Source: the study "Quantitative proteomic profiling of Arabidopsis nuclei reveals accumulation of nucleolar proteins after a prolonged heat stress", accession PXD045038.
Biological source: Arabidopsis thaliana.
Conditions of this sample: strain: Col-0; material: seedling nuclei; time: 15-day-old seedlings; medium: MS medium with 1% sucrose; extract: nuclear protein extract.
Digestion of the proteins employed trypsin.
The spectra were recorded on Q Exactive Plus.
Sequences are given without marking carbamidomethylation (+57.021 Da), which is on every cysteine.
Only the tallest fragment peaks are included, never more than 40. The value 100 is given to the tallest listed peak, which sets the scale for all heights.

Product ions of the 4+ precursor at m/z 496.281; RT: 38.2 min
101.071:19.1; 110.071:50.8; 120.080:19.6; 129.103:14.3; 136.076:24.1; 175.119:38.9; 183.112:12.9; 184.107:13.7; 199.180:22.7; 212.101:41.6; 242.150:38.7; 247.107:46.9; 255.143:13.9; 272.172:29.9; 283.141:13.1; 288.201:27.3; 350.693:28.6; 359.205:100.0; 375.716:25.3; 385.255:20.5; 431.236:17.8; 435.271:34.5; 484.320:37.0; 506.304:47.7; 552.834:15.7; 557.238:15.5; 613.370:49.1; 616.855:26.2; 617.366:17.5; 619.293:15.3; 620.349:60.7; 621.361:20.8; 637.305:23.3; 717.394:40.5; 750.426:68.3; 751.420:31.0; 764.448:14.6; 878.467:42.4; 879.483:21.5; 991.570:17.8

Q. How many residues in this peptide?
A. Length: 18 residues.

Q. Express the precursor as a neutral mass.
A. Neutral mass: 1981.095 Da; formula: (m/z − 1.00728) × 4.

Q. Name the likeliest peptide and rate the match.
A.
  LNNHGTLGALLQHEVLPR (prob. 0.99)

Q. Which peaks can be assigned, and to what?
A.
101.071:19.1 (Imm-Q); 110.071:50.8 (Imm-H); 120.080:19.6 (unknown); 129.103:14.3 (unknown); 136.076:24.1 (unknown); 175.119:38.9 (y1); 183.112:12.9 (unknown); 184.107:13.7 (unknown); 199.180:22.7 (unknown); 212.101:41.6 (unknown); 242.150:38.7 (internal LQ); 247.107:46.9 (unknown); 255.143:13.9 (y2-NH3); 272.172:29.9 (y2); 283.141:13.1 (unknown); 288.201:27.3 (unknown); 350.693:28.6 (unknown); 359.205:100.0 (unknown); 375.716:25.3 (y6++); 385.255:20.5 (y3); 431.236:17.8 (y7-NH3++); 435.271:34.5 (unknown); 484.320:37.0 (y4); 506.304:47.7 (unknown); 552.834:15.7 (y9++); 557.238:15.5 (unknown); 613.370:49.1 (y5); 616.855:26.2 (y11++); 617.366:17.5 (unknown); 619.293:15.3 (b6-H2O); 620.349:60.7 (unknown); 621.361:20.8 (unknown); 637.305:23.3 (b6); 717.394:40.5 (unknown); 750.426:68.3 (y6); 751.420:31.0 (unknown); 764.448:14.6 (unknown); 878.467:42.4 (unknown); 879.483:21.5 (unknown); 991.570:17.8 (y8)

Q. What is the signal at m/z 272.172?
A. You are looking at y2 at m/z 272.172, which corresponds to the last 2 residues (PR), charge 1+.

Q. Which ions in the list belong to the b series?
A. b6.